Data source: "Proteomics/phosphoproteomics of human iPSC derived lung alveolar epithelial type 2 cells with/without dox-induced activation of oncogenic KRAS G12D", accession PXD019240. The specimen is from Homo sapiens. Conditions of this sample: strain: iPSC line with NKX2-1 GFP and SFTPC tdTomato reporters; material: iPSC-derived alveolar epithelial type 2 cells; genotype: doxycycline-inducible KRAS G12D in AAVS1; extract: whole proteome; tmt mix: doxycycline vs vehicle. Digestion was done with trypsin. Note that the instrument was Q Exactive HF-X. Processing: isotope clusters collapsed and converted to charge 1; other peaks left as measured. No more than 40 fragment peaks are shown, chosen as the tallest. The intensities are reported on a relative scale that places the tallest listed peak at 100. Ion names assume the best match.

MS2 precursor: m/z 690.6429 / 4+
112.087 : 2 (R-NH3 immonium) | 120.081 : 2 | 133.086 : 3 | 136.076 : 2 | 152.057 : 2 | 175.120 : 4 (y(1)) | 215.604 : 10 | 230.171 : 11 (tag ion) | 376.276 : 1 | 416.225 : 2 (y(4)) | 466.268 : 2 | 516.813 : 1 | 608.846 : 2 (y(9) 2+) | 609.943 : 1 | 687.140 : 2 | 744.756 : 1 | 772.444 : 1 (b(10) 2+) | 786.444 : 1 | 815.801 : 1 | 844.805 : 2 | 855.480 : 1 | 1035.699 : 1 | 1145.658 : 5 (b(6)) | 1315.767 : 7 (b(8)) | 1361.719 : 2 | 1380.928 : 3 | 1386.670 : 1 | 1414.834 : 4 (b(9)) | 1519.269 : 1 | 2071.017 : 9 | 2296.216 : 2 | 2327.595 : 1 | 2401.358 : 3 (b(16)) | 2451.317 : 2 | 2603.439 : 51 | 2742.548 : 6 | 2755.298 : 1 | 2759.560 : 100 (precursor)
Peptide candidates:
1. (+229.16)-SVEK(+229.16)ENVAVESEK(+229.16)NLGPSR (prob. 90%)
Modifications: a TMT 6/10/11-plex tag on the N-terminus, a TMT 6/10/11-plex tag on K4 and a TMT 6/10/11-plex tag on K13 | Elemental formula: C110[13C]12H206N29[15N]3O39 | Theoretical neutral mass: 2758.5434 Da | Intensity explained: 55% | From protein: Coiled-coil domain-containing protein 9 (CCDC9, Q9Y3X0) | Protein positions: 60-78 | Order taken from the database: S1-N6, V7-A8, S11-L15, P17-S18